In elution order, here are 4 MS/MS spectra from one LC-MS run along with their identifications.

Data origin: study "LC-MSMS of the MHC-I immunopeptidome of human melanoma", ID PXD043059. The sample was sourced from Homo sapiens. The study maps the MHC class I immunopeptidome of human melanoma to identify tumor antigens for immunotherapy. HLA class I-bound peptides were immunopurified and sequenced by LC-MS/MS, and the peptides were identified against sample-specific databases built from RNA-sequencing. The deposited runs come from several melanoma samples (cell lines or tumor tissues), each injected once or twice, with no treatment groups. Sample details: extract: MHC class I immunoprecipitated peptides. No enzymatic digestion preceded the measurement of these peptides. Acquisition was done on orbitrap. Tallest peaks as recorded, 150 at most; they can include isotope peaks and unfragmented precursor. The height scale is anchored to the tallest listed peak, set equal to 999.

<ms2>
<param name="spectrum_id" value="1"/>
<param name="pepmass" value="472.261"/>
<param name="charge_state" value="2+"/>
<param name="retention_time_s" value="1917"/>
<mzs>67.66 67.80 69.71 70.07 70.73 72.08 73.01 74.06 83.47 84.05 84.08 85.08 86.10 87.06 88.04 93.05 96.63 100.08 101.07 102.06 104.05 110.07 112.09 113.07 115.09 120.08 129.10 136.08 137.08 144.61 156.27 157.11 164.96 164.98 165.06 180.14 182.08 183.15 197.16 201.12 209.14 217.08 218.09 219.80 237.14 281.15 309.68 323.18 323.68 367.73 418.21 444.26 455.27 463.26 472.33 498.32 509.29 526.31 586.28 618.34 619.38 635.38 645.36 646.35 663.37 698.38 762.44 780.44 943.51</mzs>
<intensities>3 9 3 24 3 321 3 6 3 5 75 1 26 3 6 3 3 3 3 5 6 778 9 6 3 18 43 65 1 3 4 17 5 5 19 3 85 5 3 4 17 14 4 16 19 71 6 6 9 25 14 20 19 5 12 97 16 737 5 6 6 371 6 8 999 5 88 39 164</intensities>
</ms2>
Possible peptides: {"RLAGGAHVY": 0.99}
Explained peaks:
182.08,y1
281.15,y2
418.21,y3
455.27,b5
526.31,b6
663.37,b7
762.44,b8
509.29,b6-NH3
645.36,b7-H2O
646.35,b7-NH3
323.18,b7-H2O 2+
323.68,b7-NH3 2+
498.32,a6
635.38,a7
209.14,internal-HV-CO
237.14,internal-HV
72.08,imm V
86.10,imm L/I
110.07,imm H
112.09,imm R-NH3
136.08,imm Y
137.08,imm Y 13C

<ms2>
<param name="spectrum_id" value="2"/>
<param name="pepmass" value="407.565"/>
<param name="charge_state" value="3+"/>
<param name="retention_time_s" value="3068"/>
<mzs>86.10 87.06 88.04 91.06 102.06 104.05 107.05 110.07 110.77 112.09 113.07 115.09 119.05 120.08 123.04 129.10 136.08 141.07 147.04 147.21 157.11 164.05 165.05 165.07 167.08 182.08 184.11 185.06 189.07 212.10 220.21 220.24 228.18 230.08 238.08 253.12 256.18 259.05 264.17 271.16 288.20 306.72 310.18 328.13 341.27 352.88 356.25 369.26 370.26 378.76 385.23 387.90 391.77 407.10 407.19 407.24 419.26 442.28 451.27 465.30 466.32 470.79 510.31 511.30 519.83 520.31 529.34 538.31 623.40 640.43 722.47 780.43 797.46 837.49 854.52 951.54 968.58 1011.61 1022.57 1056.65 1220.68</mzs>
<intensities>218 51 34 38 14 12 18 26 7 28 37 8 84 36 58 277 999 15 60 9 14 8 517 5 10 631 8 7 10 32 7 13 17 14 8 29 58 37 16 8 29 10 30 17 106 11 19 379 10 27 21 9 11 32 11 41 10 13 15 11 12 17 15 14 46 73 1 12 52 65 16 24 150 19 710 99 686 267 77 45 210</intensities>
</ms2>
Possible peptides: {"RIRTLVDNAY": 0.99}
Explained peaks:
182.08,y1
253.12,y2
264.17,b4 2+
640.43,b5
370.26,b6 2+
854.52,b7
968.58,b8
520.31,b9 2+
510.31,b4-NH3
623.40,b5-NH3
722.47,b6-NH3
837.49,b7-NH3
419.26,b7-NH3 2+
951.54,b8-NH3
1022.57,b9-NH3
511.30,b9-H2O 2+
1220.68,precursor
230.08,internal-DN
86.10,imm L/I
87.06,imm N
88.04,imm D
112.09,imm R-NH3
136.08,imm Y

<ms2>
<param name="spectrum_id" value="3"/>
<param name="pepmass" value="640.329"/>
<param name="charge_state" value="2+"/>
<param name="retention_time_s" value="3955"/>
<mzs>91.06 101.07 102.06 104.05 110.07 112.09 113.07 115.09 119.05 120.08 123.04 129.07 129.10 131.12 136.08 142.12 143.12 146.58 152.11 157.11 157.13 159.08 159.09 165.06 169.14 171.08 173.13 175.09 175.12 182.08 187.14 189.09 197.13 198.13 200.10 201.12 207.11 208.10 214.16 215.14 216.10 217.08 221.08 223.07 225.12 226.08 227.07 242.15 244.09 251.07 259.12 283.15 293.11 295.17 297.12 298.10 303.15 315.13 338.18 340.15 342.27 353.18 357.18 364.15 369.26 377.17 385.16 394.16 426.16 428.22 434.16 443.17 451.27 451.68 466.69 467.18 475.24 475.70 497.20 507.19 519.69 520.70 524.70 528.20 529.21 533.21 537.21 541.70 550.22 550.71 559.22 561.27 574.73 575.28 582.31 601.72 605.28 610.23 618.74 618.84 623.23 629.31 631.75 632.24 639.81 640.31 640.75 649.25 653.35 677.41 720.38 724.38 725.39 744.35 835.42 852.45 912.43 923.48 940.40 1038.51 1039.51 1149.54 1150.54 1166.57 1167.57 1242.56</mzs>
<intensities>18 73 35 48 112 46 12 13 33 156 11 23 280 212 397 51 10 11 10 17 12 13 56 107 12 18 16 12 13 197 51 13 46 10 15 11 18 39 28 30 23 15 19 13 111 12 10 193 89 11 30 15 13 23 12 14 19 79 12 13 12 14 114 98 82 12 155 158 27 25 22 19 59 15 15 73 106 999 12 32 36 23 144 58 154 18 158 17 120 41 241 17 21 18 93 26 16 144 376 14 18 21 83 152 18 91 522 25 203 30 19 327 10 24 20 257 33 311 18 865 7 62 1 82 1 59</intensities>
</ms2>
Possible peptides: {"IQDAQAAMRLY": 0.99}
Explained peaks:
182.08,y1
295.17,y2
451.27,y3
582.31,y4
653.35,y5
724.38,y6
852.45,y7
923.48,y8
1038.51,y9
1166.57,y10
242.15,b2
357.18,b3
428.22,b4
835.42,y7-NH3
1149.54,y10-NH3
575.28,y10-NH3 2+
225.12,b2-NH3
340.15,b3-NH3
214.16,a2
315.13,internal-QDA
101.07,imm Q
104.05,imm M
112.09,imm R-NH3
136.08,imm Y
725.39,y6 13C
1039.51,y9 13C
1150.54,y10-NH3 13C
1167.57,y10 13C

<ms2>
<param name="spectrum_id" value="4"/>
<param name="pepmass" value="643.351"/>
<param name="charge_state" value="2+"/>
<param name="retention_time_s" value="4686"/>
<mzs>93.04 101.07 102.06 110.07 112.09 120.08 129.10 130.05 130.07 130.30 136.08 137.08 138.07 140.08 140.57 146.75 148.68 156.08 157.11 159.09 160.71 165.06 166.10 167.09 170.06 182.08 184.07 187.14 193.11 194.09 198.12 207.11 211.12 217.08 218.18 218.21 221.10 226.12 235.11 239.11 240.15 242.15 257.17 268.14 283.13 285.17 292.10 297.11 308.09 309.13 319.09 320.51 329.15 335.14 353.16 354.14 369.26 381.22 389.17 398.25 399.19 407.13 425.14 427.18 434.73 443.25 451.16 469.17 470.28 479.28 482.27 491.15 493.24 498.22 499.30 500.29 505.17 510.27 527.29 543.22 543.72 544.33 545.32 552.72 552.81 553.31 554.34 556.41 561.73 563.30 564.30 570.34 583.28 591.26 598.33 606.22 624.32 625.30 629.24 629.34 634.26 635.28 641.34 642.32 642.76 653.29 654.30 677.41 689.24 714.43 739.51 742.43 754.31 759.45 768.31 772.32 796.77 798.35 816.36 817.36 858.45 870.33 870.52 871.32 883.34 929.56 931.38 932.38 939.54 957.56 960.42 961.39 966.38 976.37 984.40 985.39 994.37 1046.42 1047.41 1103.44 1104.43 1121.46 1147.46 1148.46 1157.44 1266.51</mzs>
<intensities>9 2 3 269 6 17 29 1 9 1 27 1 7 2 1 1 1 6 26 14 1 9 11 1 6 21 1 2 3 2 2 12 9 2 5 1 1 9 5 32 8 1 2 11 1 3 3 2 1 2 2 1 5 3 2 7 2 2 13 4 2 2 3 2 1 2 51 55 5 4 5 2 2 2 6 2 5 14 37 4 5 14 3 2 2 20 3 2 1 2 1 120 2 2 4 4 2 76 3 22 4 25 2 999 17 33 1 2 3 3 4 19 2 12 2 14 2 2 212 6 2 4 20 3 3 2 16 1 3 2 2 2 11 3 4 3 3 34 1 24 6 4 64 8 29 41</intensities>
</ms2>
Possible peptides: {"RFPVEIKSFY": 0.90}
Explained peaks:
182.08,y1
329.15,y2
443.25,y7 2+
629.34,b5
742.43,b6
870.52,b7
957.56,b8
479.28,b8 2+
434.73,y7-NH3 2+
939.54,b8-H2O
470.28,b8-H2O 2+
714.43,a6
929.56,a8
102.06,imm E
112.09,imm R-NH3
120.08,imm F
136.08,imm Y
137.08,imm Y 13C